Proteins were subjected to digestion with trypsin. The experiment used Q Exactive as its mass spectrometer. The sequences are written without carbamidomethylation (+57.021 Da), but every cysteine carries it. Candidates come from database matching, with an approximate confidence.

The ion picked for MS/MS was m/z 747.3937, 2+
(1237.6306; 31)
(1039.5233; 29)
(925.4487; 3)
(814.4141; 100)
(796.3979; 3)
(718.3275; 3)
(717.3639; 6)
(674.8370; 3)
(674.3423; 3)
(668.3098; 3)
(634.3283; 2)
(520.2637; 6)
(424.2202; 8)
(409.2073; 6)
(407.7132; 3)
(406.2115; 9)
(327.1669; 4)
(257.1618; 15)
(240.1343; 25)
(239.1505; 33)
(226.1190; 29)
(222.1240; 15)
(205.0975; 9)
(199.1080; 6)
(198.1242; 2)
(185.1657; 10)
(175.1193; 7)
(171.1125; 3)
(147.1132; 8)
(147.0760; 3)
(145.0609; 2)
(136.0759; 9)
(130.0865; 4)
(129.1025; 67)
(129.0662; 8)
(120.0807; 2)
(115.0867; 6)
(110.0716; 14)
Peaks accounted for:
* 147.11 = y1 +K
* 406.21 = y3 +CV
* 717.36 = y6 +PVD
* 814.41 = y7 +P
* 407.71 = y7++
* 1039.52 = y9 +PQ
* 520.26 = y9++
* 1237.63 = y11 +PT
* 257.16 = b2 +KQ
* 674.34 = b12++
* 129.10 = y1-H2O
* 130.09 = y1-NH3
* 796.40 = y7-H2O
* 925.45 = y8-NH3
* 674.84 = y12-NH3++
* 239.15 = b2-H2O
* 240.13 = b2-NH3
* 171.11 = int(PT-CO)
* 198.12 = int(QP-CO)
* 199.11 = int(PT)
* 226.12 = int(QP)
* 327.17 = int(QPT)
* 409.21 = int(PPVD)
* 424.22 = int(QPTP)
* 668.31 = int(PPVDCV)
Call: KQPTPQPPVDCVK (near certain)
Molecular formula: C65H108N18O20S
Monoisotopic mass: 1492.7708 Da
Precursor mass error: +1.4 ppm
Share of listed intensity explained: 82%
Bonds covered: 6 of 12
Observed mass: 1492.773 Da
Residues the ladder does not order: K1-Q2, P3-T4, P5-Q6, P8-D10, C11-V12